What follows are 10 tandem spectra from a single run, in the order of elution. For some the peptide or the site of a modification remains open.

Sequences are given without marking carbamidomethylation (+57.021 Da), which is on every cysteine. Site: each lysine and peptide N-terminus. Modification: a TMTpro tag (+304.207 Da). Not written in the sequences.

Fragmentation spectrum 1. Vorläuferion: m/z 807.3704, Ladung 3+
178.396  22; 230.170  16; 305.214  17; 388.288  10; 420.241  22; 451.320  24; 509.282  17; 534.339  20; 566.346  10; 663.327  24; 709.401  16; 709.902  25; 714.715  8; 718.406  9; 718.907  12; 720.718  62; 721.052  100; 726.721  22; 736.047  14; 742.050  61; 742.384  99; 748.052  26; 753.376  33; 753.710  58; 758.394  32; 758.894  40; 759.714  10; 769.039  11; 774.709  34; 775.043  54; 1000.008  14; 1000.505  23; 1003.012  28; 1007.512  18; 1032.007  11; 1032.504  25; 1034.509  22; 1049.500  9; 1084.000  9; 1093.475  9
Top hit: DQDM(ox)YS(ph)DKS(ph)DK 65%; or DQDM(ox)Y(ph)SDKS(ph)DK 20%
Species: Homo sapiens; Observed mass: 2419.089 Da
Assignments (best match): intact tag = 305.21, b1 = 420.24, y1 = 451.32, y4-H3PO4²⁺ = 534.34, y2 = 566.35, b3 = 663.33, parent-H3PO4³⁺ = 774.71, parent-H3PO4³⁺ 13C = 775.04

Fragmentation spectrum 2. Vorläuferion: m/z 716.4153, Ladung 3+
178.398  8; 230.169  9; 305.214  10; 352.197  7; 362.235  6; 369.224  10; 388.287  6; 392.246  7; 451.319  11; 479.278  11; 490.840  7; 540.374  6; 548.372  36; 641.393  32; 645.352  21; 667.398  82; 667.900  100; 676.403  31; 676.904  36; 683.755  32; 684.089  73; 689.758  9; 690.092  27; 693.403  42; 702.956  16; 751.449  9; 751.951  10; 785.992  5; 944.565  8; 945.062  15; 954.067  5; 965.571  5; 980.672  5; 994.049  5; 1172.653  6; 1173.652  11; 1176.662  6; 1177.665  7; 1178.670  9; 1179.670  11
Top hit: SSPS(ph)PEVVKPK 98%
Formula: C75[13C]21H163N16[15N]6O29P; Theoretical neutral mass: 2146.2221 Da; Matched intensity: 35%; Species: Homo sapiens; Observed mass: 2146.224 Da
Assignments: intact tag = 305.21, b1 = 392.25, y1 = 451.32, b2 = 479.28, y3²⁺ = 490.84, y4²⁺ = 540.37, y2 = 548.37, b4-H3PO4 = 645.35, parent-H3PO4³⁺ = 683.76, parent-H3PO4³⁺ 13C = 684.09, y7²⁺ = 702.96, b9-H3PO4²⁺ = 751.45, b9-H3PO4²⁺ 13C = 751.95, y9-H3PO4²⁺ = 785.99, y3 = 980.67

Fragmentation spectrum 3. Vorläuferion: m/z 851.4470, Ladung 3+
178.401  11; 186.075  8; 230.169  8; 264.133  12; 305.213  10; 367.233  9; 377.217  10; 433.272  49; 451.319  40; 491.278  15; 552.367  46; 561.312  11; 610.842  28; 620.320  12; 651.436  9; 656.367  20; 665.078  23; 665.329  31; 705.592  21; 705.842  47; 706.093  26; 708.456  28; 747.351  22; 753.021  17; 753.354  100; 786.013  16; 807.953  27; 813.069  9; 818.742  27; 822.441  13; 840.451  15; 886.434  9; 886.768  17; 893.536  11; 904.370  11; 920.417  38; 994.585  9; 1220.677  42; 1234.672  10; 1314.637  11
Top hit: QPGS(ph)PSPPSIPETGQGVTK 98%
Formula: C96[13C]14H181N24[15N]4O38P; Theoretical neutral mass: 2551.3180 Da; Matched intensity: 45%; Species: Homo sapiens; Observed mass: 2551.319 Da
Assignments: intact tag = 305.21, b1 = 433.27, y1 = 451.32, y2 = 552.37, y9²⁺ = 610.84, y3 = 651.44, b4-H3PO4 = 656.37, y4 = 708.46, y13²⁺ = 807.95, b6-H3PO4 = 840.45, y6 = 893.54, b6-H2O = 920.42, y7 = 994.59, y9 = 1220.68, b10-H3PO4 = 1234.67, b10-H2O = 1314.64

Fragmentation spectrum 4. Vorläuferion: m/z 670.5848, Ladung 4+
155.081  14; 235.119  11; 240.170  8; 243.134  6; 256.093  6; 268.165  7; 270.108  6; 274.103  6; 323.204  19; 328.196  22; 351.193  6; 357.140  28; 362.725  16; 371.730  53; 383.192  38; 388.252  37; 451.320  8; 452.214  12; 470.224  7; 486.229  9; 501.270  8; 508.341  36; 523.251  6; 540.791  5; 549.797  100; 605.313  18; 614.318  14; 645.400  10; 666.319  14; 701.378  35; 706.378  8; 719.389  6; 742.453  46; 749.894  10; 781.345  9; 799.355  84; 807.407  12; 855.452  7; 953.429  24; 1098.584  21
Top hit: T(ph)PTDPGLDSALEPSGDPHGK 99%
Formula: C100[13C]14H182N25[15N]4O42P; Theoretical neutral mass: 2678.3086 Da; Matched intensity: 84%; Species: Homo sapiens; Observed mass: 2678.310 Da
Assignments: internal PG = 155.08, internal PH = 235.12, internal LE = 243.13, internal DSA-H2O = 256.09, internal PGL = 268.17, internal DPG = 270.11, internal DSA = 274.10, y3²⁺ = 323.20, internal PSGD = 357.14, y4²⁺ = 371.73, internal DPGL = 383.19, y1 = 451.32, internal PGLDS = 470.22, b1 = 486.23, y7²⁺ = 501.27, y2 = 508.34, y8-H2O²⁺ = 540.79, y8²⁺ = 549.80, y9-H2O²⁺ = 605.31, y9²⁺ = 614.32, y3 = 645.40, b4-H3PO4 = 701.38, y11²⁺ = 706.38, y4 = 742.45, y12²⁺ = 749.89, b4-H2O = 781.35, b4 = 799.36, y13²⁺ = 807.41, b6-H3PO4 = 855.45, b6 = 953.43, y8 = 1098.58

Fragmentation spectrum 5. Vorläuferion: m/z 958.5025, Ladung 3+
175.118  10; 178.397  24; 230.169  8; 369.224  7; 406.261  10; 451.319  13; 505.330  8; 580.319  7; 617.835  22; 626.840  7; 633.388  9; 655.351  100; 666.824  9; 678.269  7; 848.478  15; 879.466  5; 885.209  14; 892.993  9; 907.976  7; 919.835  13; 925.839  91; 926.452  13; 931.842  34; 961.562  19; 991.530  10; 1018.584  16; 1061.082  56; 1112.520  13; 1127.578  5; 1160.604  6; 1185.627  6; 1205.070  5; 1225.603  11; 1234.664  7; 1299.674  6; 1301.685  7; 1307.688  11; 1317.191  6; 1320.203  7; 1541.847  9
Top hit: TVQSQIGPPLTDSRPLGS(ph)PPNATR 90%
Formula: C114[13C]7H203N34[15N]2O42P; Theoretical neutral mass: 2872.4769 Da; Matched intensity: 68%; Species: Homo sapiens; Observed mass: 2872.486 Da
Assignments: y1 = 175.12, b1 = 406.26, b2 = 505.33, y12-H3PO4²⁺ = 617.84, b3 = 633.39, y6 = 655.35, y12²⁺ = 666.82, b5 = 848.48, y17-H3PO4²⁺ = 879.47, b14²⁺ = 892.99, y18-H3PO4²⁺ = 907.98, parent-H3PO4³⁺ = 925.84, b6 = 961.56, y10-H3PO4 = 991.53, b7 = 1018.58, b18-H3PO4²⁺ = 1061.08, y23-H3PO4²⁺ = 1185.63, y23-H2O²⁺ = 1225.60, y12-H3PO4 = 1234.66, b22²⁺ = 1299.67, b12 = 1541.85

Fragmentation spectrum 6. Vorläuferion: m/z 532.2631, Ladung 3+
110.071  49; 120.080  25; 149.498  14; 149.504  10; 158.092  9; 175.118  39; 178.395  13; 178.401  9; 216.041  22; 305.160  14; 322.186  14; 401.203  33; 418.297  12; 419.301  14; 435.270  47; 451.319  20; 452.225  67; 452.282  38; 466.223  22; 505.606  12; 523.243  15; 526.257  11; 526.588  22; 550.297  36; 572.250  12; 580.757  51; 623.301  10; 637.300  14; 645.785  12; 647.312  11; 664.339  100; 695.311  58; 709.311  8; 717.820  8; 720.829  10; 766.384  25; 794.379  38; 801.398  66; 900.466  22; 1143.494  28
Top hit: FY(ph)VHNDIFR 99%
Formula: C66[13C]7H105N16[15N]2O20P; Theoretical neutral mass: 1593.7666 Da; Matched intensity: 79%; Species: Homo sapiens; Observed mass: 1593.767 Da
Assignments: H immonium = 110.07, F immonium = 120.08, y1-NH3 = 158.09, y1 = 175.12, Y(ph) immonium = 216.04, y2-NH3 = 305.16, y2 = 322.19, y6²⁺ = 401.20, y3 = 435.27, b1 = 452.28, b4²⁺ = 466.22, b5²⁺ = 523.24, parent-H2O³⁺ = 526.26, parent-NH3³⁺ = 526.59, y4 = 550.30, y8²⁺ = 572.25, b6²⁺ = 580.76, b7²⁺ = 637.30, y5-NH3 = 647.31, y5 = 664.34, b2 = 695.31, a3 = 766.38, b3 = 794.38, y6 = 801.40, y7 = 900.47, y8 = 1143.49

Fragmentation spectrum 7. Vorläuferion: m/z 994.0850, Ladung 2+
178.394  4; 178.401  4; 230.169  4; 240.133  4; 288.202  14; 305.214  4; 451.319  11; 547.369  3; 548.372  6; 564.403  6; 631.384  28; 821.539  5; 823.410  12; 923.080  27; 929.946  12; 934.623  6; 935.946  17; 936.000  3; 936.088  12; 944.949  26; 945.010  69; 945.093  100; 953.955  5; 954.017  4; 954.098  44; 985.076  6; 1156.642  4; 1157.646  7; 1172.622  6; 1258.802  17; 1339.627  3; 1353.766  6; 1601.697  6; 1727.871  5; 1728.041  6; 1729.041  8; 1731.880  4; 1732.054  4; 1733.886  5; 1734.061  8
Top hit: RTS(ph)PQVLGSILK 85%
Formula: C73[13C]14H154N19[15N]4O26P; Theoretical neutral mass: 1986.1524 Da; Matched intensity: 35%; Species: Homo sapiens; Observed mass: 1986.155 Da
Assignments: intact tag = 305.21, y1 = 451.32, y2 = 564.40, b3-H3PO4 = 631.38, y5 = 821.54, y6 = 934.62, parent-H3PO4²⁺ = 945.09, parent-H2O²⁺ = 985.08, y9 = 1258.80

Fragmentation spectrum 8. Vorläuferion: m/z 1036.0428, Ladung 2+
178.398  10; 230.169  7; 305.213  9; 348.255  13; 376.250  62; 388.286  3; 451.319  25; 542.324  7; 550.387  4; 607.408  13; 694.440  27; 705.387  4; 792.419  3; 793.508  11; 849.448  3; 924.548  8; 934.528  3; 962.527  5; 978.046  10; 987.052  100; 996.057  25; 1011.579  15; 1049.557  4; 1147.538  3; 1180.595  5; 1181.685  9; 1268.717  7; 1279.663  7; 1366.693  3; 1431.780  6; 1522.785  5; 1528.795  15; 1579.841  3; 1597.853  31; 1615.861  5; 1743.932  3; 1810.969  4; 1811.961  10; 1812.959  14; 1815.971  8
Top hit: APS(ph)YSGLSMVSGVK 99%
Formula: C76[13C]14H150N17[15N]4O29PS; Theoretical neutral mass: 2070.0718 Da; Matched intensity: 76%; Species: Homo sapiens; Observed mass: 2070.071 Da
Assignments: intact tag = 305.21, a1 = 348.26, b1 = 376.25, y1 = 451.32, b3-H3PO4 = 542.32, y2 = 550.39, y3 = 607.41, y4 = 694.44, b4-H3PO4 = 705.39, b5-H3PO4 = 792.42, y5 = 793.51, b6-H3PO4 = 849.45, y6 = 924.55, b7-H3PO4 = 962.53, parent-H3PO4²⁺ = 987.05, y7 = 1011.58, b8-H3PO4 = 1049.56, b8 = 1147.54, b9-H3PO4 = 1180.60, y9 = 1181.69, y10 = 1268.72, b10-H3PO4 = 1279.66, b11-H3PO4 = 1366.69, y11 = 1431.78, b13-H3PO4 = 1522.79, y13-H3PO4 = 1597.85

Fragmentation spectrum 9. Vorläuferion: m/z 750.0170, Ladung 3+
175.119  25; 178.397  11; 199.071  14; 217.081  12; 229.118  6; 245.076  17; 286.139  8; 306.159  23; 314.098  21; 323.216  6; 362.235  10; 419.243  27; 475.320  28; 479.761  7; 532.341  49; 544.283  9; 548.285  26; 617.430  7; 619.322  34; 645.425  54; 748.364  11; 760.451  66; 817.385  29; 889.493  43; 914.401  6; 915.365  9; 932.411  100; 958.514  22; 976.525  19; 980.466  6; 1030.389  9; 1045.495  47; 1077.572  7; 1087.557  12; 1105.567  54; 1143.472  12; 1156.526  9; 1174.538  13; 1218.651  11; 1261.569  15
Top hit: GIGLDESELDS(ph)EAELMR 99%
Formula: C84[13C]7H152N21[15N]2O38PS; Theoretical neutral mass: 2247.0302 Da; Matched intensity: 92%; Species: Homo sapiens; Observed mass: 2247.029 Da
Assignments: y1 = 175.12, internal ES-H2O = 199.07, internal ES = 217.08, internal LD = 229.12, internal DE = 245.08, internal GLD = 286.14, y2 = 306.16, b1 = 362.24, y3 = 419.24, b2 = 475.32, b3 = 532.34, y4 = 548.29, a4 = 617.43, y5 = 619.32, b4 = 645.43, y6 = 748.36, b5 = 760.45, y7-H3PO4 = 817.39, b6 = 889.49, y7 = 915.37, y8-H3PO4 = 932.41, b7-H2O = 958.51, b7 = 976.53, y8 = 1030.39, y9-H3PO4 = 1045.50, a8 = 1077.57, b8-H2O = 1087.56, b8 = 1105.57, y9 = 1143.47, y10-H3PO4 = 1174.54, b9 = 1218.65, y11-H3PO4 = 1261.57

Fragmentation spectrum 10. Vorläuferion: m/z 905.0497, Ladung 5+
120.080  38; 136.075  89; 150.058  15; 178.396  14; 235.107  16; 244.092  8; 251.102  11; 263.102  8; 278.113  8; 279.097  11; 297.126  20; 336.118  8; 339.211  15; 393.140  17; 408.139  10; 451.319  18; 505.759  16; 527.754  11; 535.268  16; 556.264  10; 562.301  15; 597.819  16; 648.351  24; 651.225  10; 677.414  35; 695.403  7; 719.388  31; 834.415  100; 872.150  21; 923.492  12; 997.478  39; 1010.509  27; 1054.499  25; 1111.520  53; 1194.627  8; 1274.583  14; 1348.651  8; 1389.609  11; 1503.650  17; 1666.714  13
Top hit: VYQEEGLAAVCTPALRPPS(ph)PGPVLSQAPEDEGGSPEK 30%; or VYQEEGLAAVCT(ph)PALRPPSPGPVLSQAPEDEGGSPEK 15%; or VYQEEGLAAVCTPALRPPSPGPVLS(ph)QAPEDEGGSPEK 10%; or VYQEEGLAAVCTPALRPPSPGPVLSQAPEDEGGS(ph)PEK 5%
Observed mass: 4520.212 Da
Assignments (best match): Y immonium = 136.08, internal EGG = 244.09, y3²⁺ = 339.21, y1 = 451.32, y3 = 677.41, b3 = 695.40, b6 = 1010.51, b8 = 1194.63, y10 = 1348.65
Probable second peptide in the scan: DDLADYGGYDGGYVQDYEDFM (3+), giving y1 = 150.06, y2 = 297.13, b2 = 535.27, b3 = 648.35, b4 = 719.39, b5 = 834.42, b6 = 997.48, b7 = 1054.50, b8 = 1111.52, b9 = 1274.58, b10 = 1389.61, b12 = 1503.65, b13 = 1666.71

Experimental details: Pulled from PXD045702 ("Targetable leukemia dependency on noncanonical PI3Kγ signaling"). Species: Homo sapiens. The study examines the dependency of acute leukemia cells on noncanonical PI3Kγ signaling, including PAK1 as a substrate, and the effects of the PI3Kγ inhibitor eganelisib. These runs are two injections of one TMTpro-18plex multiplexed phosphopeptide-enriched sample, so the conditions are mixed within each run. Sample conditions: extract: phosphopeptide enrichment (Fe-NTA). Protease: trypsin. Instrument: Orbitrap Fusion Lumos, HCD.